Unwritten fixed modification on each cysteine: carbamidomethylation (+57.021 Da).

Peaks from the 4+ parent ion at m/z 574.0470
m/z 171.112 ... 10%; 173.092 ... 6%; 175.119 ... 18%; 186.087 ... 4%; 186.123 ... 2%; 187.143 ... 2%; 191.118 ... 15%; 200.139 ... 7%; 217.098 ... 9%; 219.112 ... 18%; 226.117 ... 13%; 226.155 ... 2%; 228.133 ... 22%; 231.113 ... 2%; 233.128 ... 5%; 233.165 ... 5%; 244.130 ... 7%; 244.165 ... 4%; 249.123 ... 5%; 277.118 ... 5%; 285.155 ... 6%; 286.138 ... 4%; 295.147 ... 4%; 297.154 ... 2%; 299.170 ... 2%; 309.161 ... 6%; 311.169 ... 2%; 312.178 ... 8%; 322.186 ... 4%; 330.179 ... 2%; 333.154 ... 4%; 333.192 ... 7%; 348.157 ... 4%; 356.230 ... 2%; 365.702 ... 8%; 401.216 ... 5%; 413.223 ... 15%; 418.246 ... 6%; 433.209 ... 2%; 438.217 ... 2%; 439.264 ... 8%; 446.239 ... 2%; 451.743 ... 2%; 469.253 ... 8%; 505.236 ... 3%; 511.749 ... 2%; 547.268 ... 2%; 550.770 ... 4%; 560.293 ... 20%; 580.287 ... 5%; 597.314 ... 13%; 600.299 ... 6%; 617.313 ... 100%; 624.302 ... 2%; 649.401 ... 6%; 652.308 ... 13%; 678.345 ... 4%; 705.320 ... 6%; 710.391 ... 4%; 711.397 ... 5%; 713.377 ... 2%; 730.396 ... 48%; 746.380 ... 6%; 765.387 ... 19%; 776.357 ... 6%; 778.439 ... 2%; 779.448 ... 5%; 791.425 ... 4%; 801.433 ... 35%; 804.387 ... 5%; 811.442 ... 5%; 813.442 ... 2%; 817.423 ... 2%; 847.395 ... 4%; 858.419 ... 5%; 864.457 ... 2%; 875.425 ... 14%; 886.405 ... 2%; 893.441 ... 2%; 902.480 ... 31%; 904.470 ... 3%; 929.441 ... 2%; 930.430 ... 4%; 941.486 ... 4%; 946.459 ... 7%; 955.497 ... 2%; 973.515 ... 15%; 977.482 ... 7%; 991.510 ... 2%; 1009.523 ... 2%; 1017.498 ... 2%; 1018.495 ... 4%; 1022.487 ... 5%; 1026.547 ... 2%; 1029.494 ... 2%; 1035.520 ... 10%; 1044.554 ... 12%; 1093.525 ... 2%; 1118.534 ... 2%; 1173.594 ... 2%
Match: GGIFAVDKGQFEAATALGFTHR [99%]
PTMs: none; Monoisotopic mass: 2292.1651 Da; Precursor mass error: -2.7 ppm; Observed mass: 2292.159 Da
Peak annotations:
  175.119 y1
  312.178 y2
  413.223 y3
  560.293 y4
  617.313 y5
  309.161 y5^2
  730.396 y6
  365.702 y6^2
  801.433 y7
  401.216 y7^2
  902.480 y8
  451.743 y8^2
  1044.554 y10
  1173.594 y11
  817.423 y15^2
  228.133 b3
  446.239 b5
  973.515 b10
  991.510 b20^2
  295.147 y2-NH3
  713.377 y6-NH3
  1026.547 y10-H2O
  955.497 b10-H2O
  200.139 a3
  418.246 a5
  171.112 internal GI
  173.092 internal AT
  186.087 internal GQ
  186.123 internal KG
  191.118 internal FA-CO
  219.112 internal FA
  231.113 internal FT-H2O
  244.130 internal DK
  249.123 internal FT
  277.118 internal FE
  286.138 internal AVD
  333.154 internal GQF
  348.157 internal FEA
  433.209 internal FAVD
Probable co-eluting peptide: KPNVPIEETLQFFR [z=3] - b2 226.155, y2 322.186, b4 439.264, y3 469.253, y4 597.314, b6 649.401, y5 710.391, b7 778.439, y6 811.442

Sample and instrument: Species: Streptococcus mutans serotype C. Conditions of this sample: material: cytoplasmic membrane; medium: Terleckyj defined medium; genotype: srtA deletion. Proteolytic enzyme: trypsin. MS instrument: Q Exactive HF.